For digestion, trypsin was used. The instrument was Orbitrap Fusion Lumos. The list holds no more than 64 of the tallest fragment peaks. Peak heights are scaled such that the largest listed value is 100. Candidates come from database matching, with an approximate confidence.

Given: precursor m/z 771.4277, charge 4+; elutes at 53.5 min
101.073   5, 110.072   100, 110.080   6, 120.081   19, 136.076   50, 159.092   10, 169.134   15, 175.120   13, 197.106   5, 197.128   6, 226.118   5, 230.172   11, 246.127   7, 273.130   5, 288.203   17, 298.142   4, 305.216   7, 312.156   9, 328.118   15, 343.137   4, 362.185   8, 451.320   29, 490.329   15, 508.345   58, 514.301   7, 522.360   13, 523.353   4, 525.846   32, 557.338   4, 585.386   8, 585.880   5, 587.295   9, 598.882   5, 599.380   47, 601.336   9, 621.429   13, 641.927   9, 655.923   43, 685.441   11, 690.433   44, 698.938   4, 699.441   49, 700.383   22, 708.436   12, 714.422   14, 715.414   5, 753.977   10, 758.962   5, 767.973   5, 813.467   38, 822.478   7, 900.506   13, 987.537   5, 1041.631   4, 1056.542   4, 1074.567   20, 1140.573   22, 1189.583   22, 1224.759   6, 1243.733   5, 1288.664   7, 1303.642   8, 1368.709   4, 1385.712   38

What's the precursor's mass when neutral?
3081.682 Da, where the mass equals 4 times (m/z − 1.00728).

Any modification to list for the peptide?
Yes, record a TMTpro tag on the N-terminus and a TMTpro tag on K1.

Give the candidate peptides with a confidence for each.
[TMTpro]-K[TMTpro]IEAFLSHYPVDSSWISPELR
Conf.: 0.99

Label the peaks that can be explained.
110.072 immonium H, 120.081 immonium F, 136.076 immonium Y, 159.092 immonium W, 169.134 internal PV-CO, 175.120 y1, 197.128 internal PV, 288.203 y2, 305.216 tag ion, 312.156 internal PVD, 490.329 b3^2+, 514.301 y4, 525.846 b4^2+, 599.380 b5^2+, 601.336 y5, 655.923 b6^2+, 690.433 b7-H2O^2+, 699.441 b7^2+, 714.422 y6, 758.962 b8-H2O^2+, 767.973 b8^2+, 900.506 y7, 987.537 y8, 1056.542 y9-H2O, 1074.567 y9, 1189.583 y10, 1288.664 y11, 1368.709 y12-NH3, 1385.712 y12

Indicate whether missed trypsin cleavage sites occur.
Number missed: 1, directly after K1.

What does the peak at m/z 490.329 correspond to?
The ion b3^2+ accounts for m/z 490.329: the first 3 residues (KIE), charge 2+.

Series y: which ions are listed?
y1, y2, y4, y5, y6, y7, y8, y9, y10, y11 and y12.

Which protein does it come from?
ATP-dependent RNA helicase DHX30 (Dhx30, Q99PU8), residues 380 to 400 (not unique: other genes encoding it, 1).